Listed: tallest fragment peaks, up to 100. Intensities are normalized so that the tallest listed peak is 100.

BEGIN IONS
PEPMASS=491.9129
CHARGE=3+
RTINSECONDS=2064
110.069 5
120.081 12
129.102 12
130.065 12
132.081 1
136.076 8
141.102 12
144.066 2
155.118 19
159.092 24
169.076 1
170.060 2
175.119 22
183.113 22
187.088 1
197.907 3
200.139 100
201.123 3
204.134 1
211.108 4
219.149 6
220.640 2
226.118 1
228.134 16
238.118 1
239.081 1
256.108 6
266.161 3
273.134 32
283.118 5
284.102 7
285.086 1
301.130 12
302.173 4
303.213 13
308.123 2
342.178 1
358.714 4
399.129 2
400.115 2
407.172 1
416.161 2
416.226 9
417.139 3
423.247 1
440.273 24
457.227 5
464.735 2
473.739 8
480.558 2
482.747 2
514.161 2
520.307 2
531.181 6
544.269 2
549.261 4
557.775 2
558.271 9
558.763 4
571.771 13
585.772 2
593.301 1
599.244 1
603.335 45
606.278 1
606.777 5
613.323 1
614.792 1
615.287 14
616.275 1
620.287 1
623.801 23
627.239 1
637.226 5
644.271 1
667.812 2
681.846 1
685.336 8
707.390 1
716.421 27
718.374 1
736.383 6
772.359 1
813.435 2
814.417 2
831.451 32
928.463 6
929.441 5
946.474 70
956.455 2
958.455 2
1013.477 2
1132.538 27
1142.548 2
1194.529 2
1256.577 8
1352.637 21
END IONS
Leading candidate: NINWDDIYHKR (99%)
Modifications: none; Chemical formula: C66H96N20O19; Calculated mass: 1472.7161 Da; Protein match: Protein kinase C-like (SMACR_04666, A0A8S8ZTD4); Taxon: Sordaria macrospora; Order not shown by the fragments: N1-I2
Marked peaks:
  175.119 y1
  303.213 y2
  440.273 y3
  220.640 y3++
  603.335 y4
  302.173 y4++
  716.421 y5
  358.714 y5++
  831.451 y6
  416.226 y6++
  946.474 y7
  473.739 y7++
  623.801 y9++
  228.134 b2
  342.178 b3
  423.247 y3-NH3
  813.435 y6-H2O
  814.417 y6-NH3
  928.463 y7-H2O
  929.441 y7-NH3
  464.735 y7-H2O++
  557.775 y8-H2O++
  558.271 y8-NH3++
  614.792 y9-H2O++
  615.287 y9-NH3++
  211.108 b2-NH3
  200.139 a2
  266.161 int. HK
  273.134 int. NW-CO
  301.130 int. NW
  417.139 int. WDD
  531.181 int. NWDD
  110.069 imm H
  136.076 imm Y
  159.092 imm W

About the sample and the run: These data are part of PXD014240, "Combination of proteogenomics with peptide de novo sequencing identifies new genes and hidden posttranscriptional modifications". The material is from Sordaria macrospora. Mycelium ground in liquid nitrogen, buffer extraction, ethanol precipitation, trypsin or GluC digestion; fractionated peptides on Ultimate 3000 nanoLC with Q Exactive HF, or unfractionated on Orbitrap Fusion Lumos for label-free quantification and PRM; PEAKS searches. Protease used: trypsin.